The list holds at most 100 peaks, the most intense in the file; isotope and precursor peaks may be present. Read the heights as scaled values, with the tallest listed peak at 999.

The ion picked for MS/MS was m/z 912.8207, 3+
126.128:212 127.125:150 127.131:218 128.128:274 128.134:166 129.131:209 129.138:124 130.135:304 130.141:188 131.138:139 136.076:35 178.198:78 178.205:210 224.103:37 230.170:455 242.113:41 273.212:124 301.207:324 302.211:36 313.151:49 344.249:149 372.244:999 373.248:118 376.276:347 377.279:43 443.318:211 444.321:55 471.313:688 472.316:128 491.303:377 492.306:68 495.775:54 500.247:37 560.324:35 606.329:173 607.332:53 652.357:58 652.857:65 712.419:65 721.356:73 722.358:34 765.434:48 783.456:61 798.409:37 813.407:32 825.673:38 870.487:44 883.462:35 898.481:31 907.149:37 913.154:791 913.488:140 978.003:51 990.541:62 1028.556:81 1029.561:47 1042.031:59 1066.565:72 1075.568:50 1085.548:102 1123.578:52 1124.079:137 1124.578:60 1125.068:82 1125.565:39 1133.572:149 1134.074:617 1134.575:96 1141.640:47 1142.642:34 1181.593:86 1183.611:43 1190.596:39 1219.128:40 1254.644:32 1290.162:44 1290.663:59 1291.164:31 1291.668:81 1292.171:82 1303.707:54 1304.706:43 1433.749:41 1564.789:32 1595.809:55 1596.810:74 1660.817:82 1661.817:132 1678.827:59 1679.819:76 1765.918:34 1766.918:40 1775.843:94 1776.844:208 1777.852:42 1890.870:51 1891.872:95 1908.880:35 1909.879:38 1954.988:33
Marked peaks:
372.244  b2
471.313  b3
230.170  intact tag
491.303  y2
376.276  y1
301.207  b1
130.135  reporter
128.128  reporter
127.131  reporter
126.128  reporter
443.318  a3
129.131  reporter
130.141  reporter
606.329  y3
128.134  reporter
127.125  reporter
344.249  a2
1133.572  y19^2
131.138  reporter
1124.079  b20^2 M+1
472.316  b3 M+1
273.212  a1
129.138  reporter
373.248  b2 M+1
1028.556  b10
1596.810  y11 M+1
721.356  y4
492.306  y2 M+1
652.857  y9^2 M+1
712.419  b6
990.541  y6
783.456  b7
1124.578  b20^2 M+2
652.357  y9^2
1595.809  y11
444.321  a3 M+1
1303.707  y9
495.775  y6^2
607.332  y3 M+1
1123.578  b20^2
313.151  PSGA internal
1141.640  b11
1029.561  b10 M+1
870.487  b8
1304.706  y9 M+1
377.279  y1 M+1
242.113  PSG internal
1433.749  b13
1766.918  y13 M+1
907.149  precursor-NH3^3
500.247  LRDN[Deamidated] internal
798.409  y11^2
224.103  PSG-H2O internal
302.211  b1 M+1
883.462  y13^2
136.076  immonium Y
1142.642  b11 M+1
1765.918  y13
722.358  y4 M+1
Interpretation: [TMT6plex]-AAVPSGASTGIYEALELRDN[Deamidated]DK[TMT6plex]
Posterior probability: 0.99
Formula: C113[13C]8H196N28[15N]2O41
Precursor neutral mass: 2735.440 Da

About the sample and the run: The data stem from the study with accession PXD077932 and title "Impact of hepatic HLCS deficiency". The sample derives from Mus musculus. Recorded for this sample: run type: fraction series; material: liver; genotype: Hlcs floxed; time: 24 h fasted; tmt mix: eGFP-injected control and iCre-injected Hlcs liver knockout; fraction: 14. Enzymatic digestion was performed using trypsin. Acquired on Orbitrap Fusion Lumos with HCD.